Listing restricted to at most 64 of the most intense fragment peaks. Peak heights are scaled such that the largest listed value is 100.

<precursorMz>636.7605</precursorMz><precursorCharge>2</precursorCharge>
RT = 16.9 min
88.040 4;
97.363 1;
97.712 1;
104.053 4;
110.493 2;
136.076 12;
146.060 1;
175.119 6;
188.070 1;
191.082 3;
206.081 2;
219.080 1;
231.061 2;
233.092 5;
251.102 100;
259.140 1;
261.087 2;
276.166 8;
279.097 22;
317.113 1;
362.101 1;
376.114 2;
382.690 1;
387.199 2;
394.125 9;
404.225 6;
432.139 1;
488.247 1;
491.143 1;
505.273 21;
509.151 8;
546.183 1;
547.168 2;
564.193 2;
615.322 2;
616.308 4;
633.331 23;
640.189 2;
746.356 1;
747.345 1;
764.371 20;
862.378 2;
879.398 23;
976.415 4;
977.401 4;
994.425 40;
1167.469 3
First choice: DYDDMQTQTR
Match probability: 0.99
Precursor mass error: -1.9 ppm; Bond coverage: 8 of 9; Source protein: Carboxyl-terminal protease (Pden_2508, A1B501); Location: 87-96; Residues whose order the peaks leave open: D1-Y2
Assignments: [(251.102, "a2"), (994.425, "y8"), (633.331, "y5"), (879.398, "y7"), (279.097, "b2"), (505.273, "y4"), (764.371, "y6"), (136.076, "Imm-Y"), (394.125, "b3"), (509.151, "b4"), (276.166, "y2"), (404.225, "y3"), (175.119, "y1"), (88.040, "a1"), (104.053, "Imm-M"), (977.401, "y8-17"), (616.308, "y5-17"), (976.415, "y8-18"), (615.322, "y5-18"), (231.061, "DD internal"), (862.378, "y7-17"), (376.114, "b3-18"), (640.189, "b5"), (261.087, "b2-18"), (387.199, "y3-17"), (382.690, "y6^2"), (362.101, "DDM internal"), (491.143, "b4-18"), (746.356, "y6-18"), (747.345, "y6-17"), (259.140, "y2-17"), (488.247, "y4-17")]

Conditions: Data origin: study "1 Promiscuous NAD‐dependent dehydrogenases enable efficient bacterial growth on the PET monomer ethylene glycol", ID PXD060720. organism=Paracoccus denitrificans SD1. Recorded for this sample: material: cells. Enzyme: trypsin. The instrument in this experiment was Orbitrap Exploris 480; ions were fragmented by HCD.